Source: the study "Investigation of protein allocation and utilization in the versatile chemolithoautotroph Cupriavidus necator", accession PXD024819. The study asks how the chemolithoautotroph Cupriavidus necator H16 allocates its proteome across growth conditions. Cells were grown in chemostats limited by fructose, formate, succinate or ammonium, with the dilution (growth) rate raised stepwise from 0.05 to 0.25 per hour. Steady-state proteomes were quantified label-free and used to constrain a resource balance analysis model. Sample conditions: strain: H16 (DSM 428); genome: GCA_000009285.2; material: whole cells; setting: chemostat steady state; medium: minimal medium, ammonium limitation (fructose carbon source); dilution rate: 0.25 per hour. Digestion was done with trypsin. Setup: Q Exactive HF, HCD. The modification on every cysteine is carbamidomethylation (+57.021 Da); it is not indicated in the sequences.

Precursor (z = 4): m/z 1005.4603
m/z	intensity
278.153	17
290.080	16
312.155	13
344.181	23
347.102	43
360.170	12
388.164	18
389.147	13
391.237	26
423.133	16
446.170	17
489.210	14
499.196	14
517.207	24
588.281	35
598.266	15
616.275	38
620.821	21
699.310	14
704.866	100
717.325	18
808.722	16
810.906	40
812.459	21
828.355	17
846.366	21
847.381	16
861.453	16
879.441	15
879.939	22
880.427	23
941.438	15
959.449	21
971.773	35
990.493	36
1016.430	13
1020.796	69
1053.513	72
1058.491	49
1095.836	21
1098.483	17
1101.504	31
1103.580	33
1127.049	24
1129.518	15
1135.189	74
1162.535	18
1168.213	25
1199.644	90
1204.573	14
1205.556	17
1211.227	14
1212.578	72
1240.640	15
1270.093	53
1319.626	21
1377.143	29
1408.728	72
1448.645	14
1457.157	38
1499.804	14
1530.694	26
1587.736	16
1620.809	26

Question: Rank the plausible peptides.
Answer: GLGCEVTELFCDVDGNFPNHHPDPAHIENLQDLMK
Posterior probability: 0.99

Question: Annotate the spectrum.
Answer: 278.153 y2 +MK; 391.237 y3 +L; 861.453 y7; 990.493 y8 +E; 1103.580 y9 +I; 1240.640 y10 +H; 620.821 y10^2+; 1408.728 y12 +PA; 704.866 y12^2+; 1620.809 y14 +PD; 810.906 y14^2+; 879.441 y15^2+ +H; 1053.513 y18^2+ +PNH; 1127.049 y19^2+ +F; 1212.578 y21^2+ +GN; 808.722 y21^3+; 1270.093 y22^2+ +D; 1319.626 y23^2+ +V; 1377.143 y24^2+ +D; 1457.157 y25^2+ +C; 971.773 y25^3+; 1530.694 y26^2+ +F; 1020.796 y26^3+; 1058.491 y27^3+ +L; 1101.504 y28^3+ +E; 1135.189 y29^3+ +T; 1168.213 y30^3+ +V; 1211.227 y31^3+ +E; 388.164 b4; 517.207 b5 +E; 616.275 b6 +V; 717.325 b7 +T; 846.366 b8 +E; 959.449 b9 +L; 1448.645 y25-NH3^2+; 499.196 b5-H2O; 598.266 b6-H2O; 699.310 b7-H2O; 828.355 b8-H2O; 941.438 b9-H2O; 360.170 a4; 489.210 a5; 588.281 a6; 290.080 int. CE; 344.181 int. TEL; 347.102 int. GCE; 389.147 int. CEV; 423.133 int. FCD; 446.170 int. GCEV; 879.939 y15^2+ 13C

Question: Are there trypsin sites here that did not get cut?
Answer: No missed sites.

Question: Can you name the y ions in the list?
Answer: y2, y3, y7, y8, y9, y10, y12, y14, y15, y18, y19, y21, y22, y23, y24, y25, y26, y27, y28, y29, y30 and y31.